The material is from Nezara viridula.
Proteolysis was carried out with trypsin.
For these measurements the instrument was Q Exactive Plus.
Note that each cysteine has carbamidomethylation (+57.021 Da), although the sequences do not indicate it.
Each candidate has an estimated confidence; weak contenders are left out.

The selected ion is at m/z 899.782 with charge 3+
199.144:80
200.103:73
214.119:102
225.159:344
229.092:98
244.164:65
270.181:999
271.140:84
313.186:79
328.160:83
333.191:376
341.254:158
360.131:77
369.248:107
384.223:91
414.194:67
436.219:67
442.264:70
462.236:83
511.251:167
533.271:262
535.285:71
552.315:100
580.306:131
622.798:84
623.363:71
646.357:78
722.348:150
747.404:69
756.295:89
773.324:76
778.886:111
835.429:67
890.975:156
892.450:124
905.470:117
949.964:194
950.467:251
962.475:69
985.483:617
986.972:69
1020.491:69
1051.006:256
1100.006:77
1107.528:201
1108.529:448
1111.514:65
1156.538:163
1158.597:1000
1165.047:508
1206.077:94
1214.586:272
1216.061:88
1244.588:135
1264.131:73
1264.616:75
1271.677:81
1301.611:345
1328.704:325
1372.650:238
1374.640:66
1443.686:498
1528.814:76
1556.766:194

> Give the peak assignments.
333.191 y2; 462.236 y3; 533.271 y4; 646.357 y5; 747.404 y6; 905.470 y8; 1020.491 y9; 1107.528 y10; 1244.588 y11; 622.798 y11^2+; 1301.611 y12; 1372.650 y13; 1443.686 y14; 722.348 y14^2+; 1556.766 y15; 778.886 y15^2+; 835.429 y16^2+; 892.450 y17^2+; 949.964 y18^2+; 985.483 y19^2+; 1051.006 y20^2+; 1165.047 y22^2+; 1214.586 y23^2+; 270.181 b3; 369.248 b4; 1156.538 y22-17^2+; 1206.077 y23-17^2+; 580.306 b6-17; 341.254 a4; 199.144 VV internal; 214.119 VN internal; 229.092 NN internal; 313.186 VVN internal; 328.160 VNN internal; 360.131 NNM internal; 384.223 AVVN internal; 950.467 y18^2+ 13C

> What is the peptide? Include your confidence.
VAVVNNMADNLIAAGHSDSATIAEWK
Confidence: 0.99
Apparently also in the isolation window: QAASLGLPVNVCFPTPK (2+), giving 200.103 b2; 244.164 y2; 271.140 b3; 442.264 y4; 962.475 y8; 1158.597 y10; 1271.677 y11; 1328.704 y12; 1528.814 y14